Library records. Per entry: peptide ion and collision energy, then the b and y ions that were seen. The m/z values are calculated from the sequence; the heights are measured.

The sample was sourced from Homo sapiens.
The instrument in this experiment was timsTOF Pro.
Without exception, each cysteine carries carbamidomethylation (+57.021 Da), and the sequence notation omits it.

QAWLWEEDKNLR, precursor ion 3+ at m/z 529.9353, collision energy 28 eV
• 288.203, int 0.36 "y2"
• 387.709, int 0.87 "y6(2+)"
• 402.246, int 0.41 "y3"
• 452.230, int 0.51 "y7(2+)"
• 530.341, int 0.68 "y4"
• 545.270, int 1.00 "y8(2+)"
• 601.812, int 0.82 "y9(2+)"
• 645.368, int 0.33 "y5"
• 694.852, int 0.58 "y10(2+)"
• 774.410, int 0.35 "y6"
• 903.453, int 0.60 "y7"
• 1089.532, int 0.16 "y8"

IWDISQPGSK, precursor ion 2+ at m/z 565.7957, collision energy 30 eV
• 234.145, int 0.32 "y2"
• 291.166, int 0.40 "y3"
• 300.171, int 0.33 "b2"
• 388.219, int 1.00 "y4"
• 415.198, int 0.54 "b3"
• 516.278, int 0.20 "y5"
• 603.310, int 0.41 "y6"
• 716.394, int 0.24 "y7"
• 831.421, int 0.54 "y8"
• 1017.500, int 0.22 "y9"

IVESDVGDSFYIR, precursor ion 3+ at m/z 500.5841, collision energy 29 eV
• 288.203, int 0.47 "y2"
• 342.202, int 0.73 "b3"
• 451.266, int 0.85 "y3"
• 544.261, int 0.85 "b5"
• 598.335, int 0.90 "y4"
• 643.330, int 0.46 "b6"
• 685.367, int 1.00 "y5"
• 700.351, int 0.41 "b7"
• 800.394, int 0.24 "y6"
• 815.378, int 0.07 "b8"
• 857.415, int 0.35 "y7"
• 956.484, int 0.13 "y8"
• 1158.543, int 0.41 "y10"

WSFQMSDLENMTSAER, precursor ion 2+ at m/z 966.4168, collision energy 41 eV
• 274.119, int 0.43 "b2"
• 304.162, int 0.54 "y2"
• 375.199, int 0.48 "y3"
• 421.187, int 0.69 "b3"
• 462.231, int 0.48 "y4"
• 549.246, int 0.58 "b4"
• 563.278, int 1.00 "y5"
• 680.286, int 0.45 "b5"
• 767.318, int 0.34 "b6"
• 808.362, int 0.57 "y7"
• 882.345, int 0.35 "b7"
• 937.404, int 0.21 "y8"
• 995.429, int 0.33 "b8"
• 1050.488, int 0.43 "y9"
• 1124.472, int 0.22 "b9"
• 1165.515, int 0.41 "y10"
• 1252.547, int 0.20 "y11"
• 1383.588, int 0.46 "y12"
• 1511.646, int 0.31 "y13"
• 1628.672, int 0.32 "b14"

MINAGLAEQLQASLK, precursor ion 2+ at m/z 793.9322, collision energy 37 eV
• 245.132, int 0.34 "b2"
• 260.197, int 0.52 "y2"
• 347.229, int 0.30 "y3"
• 359.175, int 1.00 "b3"
• 418.266, int 0.73 "y4"
• 430.212, int 0.57 "b4"
• 487.233, int 0.42 "b5"
• 546.325, int 0.72 "y5"
• 600.317, int 0.60 "b6"
• 659.409, int 0.66 "y6"
• 671.354, int 0.27 "b7"
• 787.467, int 0.52 "y7"
• 800.397, int 0.39 "b8"
• 916.510, int 0.62 "y8"
• 928.456, int 0.34 "b9"
• 987.547, int 0.55 "y9"
• 1041.540, int 0.25 "b10"
• 1100.631, int 0.39 "y10"
• 1157.652, int 0.48 "y11"
• 1228.690, int 0.35 "y12"
• 1342.733, int 0.13 "y13"

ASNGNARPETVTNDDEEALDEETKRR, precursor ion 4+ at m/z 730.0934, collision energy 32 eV
• 409.728, int 1.00 "y6(2+)"
• 499.736, int 0.50 "b10(2+)"
• 515.221, int 0.47 "b6"
• 559.302, int 0.70 "y9(2+)"
• 599.794, int 0.52 "b12(2+)"
• 623.823, int 0.74 "y10(2+)"
• 671.322, int 0.39 "b7"
• 688.344, int 0.52 "y11(2+)"
• 860.393, int 0.79 "y14(2+)"
• 897.417, int 0.40 "b9"
• 910.917, int 0.90 "y15(2+)"
• 933.475, int 0.50 "y7"
• 998.465, int 0.42 "b10"
• 1010.975, int 0.46 "y17(2+)"
• 1075.496, int 0.72 "y18(2+)"
• 1097.533, int 0.38 "b11"
• 1198.581, int 0.29 "b12"
• 1427.651, int 0.10 "b14"

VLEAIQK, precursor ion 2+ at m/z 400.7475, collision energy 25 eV
• 213.160, int 0.30 "b2"
• 275.171, int 0.41 "y2"
• 342.202, int 0.24 "b3"
• 388.255, int 0.25 "y3"
• 459.293, int 0.49 "y4"
• 588.335, int 1.00 "y5"
• 701.419, int 0.57 "y6"

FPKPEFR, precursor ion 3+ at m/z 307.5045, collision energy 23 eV
• 274.645, int 0.60 "y4(2+)"
• 322.187, int 0.34 "y2"
• 451.230, int 0.27 "y3"
• 548.283, int 1.00 "y4"
• 676.378, int 0.31 "y5"

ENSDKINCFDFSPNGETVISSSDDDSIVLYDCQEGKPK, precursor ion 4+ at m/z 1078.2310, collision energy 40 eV
• 244.093, int 0.73 "b2"
• 331.125, int 0.59 "b3"
• 429.282, int 0.56 "y4"
• 446.152, int 0.49 "b4"
• 481.206, int 0.81 "b8(2+)"
• 554.740, int 0.42 "b9(2+)"
• 558.325, int 0.35 "y5"
• 574.247, int 0.31 "b5"
• 612.253, int 0.70 "b10(2+)"
• 685.788, int 0.39 "b11(2+)"
• 687.331, int 0.46 "b6"
• 729.304, int 1.00 "b12(2+)"
• 777.830, int 0.27 "b13(2+)"
• 801.374, int 0.51 "b7"
• 846.414, int 0.37 "y7"
• 927.884, int 0.43 "b16(2+)"
• 961.404, int 0.42 "b8"
• 961.441, int 0.34 "y8"
• 978.407, int 0.35 "b17(2+)"
• 1027.942, int 0.61 "b18(2+)"
• 1028.462, int 0.58 "y18(2+)"
• 1071.978, int 0.80 "y19(2+)"
• 1084.484, int 0.56 "b19(2+)"
• 1108.473, int 0.31 "b9"
• 1128.521, int 0.21 "y20(2+)"
• 1178.055, int 0.41 "y21(2+)"
• 1223.500, int 0.22 "b10"
• 1228.578, int 0.47 "y22(2+)"
• 1378.632, int 0.44 "y25(2+)"
• 1457.600, int 0.16 "b12"
• 1601.722, int 0.52 "y29(2+)"

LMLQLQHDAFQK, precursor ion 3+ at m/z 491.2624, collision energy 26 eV
• 245.132, int 0.15 "b2"
• 373.185, int 0.30 "y6(2+)"
• 422.240, int 0.42 "y3"
• 493.277, int 0.44 "y4"
• 493.756, int 0.53 "y8(2+)"
• 557.786, int 0.39 "y9(2+)"
• 608.304, int 0.36 "y5"
• 614.328, int 0.77 "y10(2+)"
• 679.848, int 1.00 "y11(2+)"
• 727.417, int 0.29 "b6"
• 745.363, int 0.49 "y6"
• 873.421, int 0.29 "y7"
• 979.503, int 0.24 "b8"
• 986.505, int 0.52 "y8"

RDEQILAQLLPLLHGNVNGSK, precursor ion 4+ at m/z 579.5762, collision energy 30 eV
• 272.135, int 0.51 "b2"
• 401.178, int 0.35 "b3"
• 405.209, int 0.39 "y4"
• 406.704, int 0.56 "y8(2+)"
• 413.725, int 0.48 "b7(2+)"
• 463.246, int 0.70 "y9(2+)"
• 504.278, int 0.25 "y5"
• 519.788, int 0.41 "y10(2+)"
• 529.237, int 1.00 "b4"
• 568.315, int 0.33 "y11(2+)"
• 618.321, int 0.41 "y6"
• 624.857, int 0.48 "y12(2+)"
• 642.321, int 0.88 "b5"
• 675.342, int 0.43 "y7"
• 681.399, int 0.41 "y13(2+)"
• 745.428, int 0.43 "y14(2+)"
• 755.405, int 0.27 "b6"
• 780.946, int 0.35 "y15(2+)"
• 812.401, int 0.17 "y8"
• 826.442, int 0.24 "b7"
• 906.510, int 0.15 "b16(2+)"
• 925.485, int 0.37 "y9"
• 954.500, int 0.19 "b8"
• 1038.569, int 0.38 "y10"
• 1067.584, int 0.27 "b9"
• 1135.622, int 0.23 "y11"
• 1489.849, int 0.29 "y14"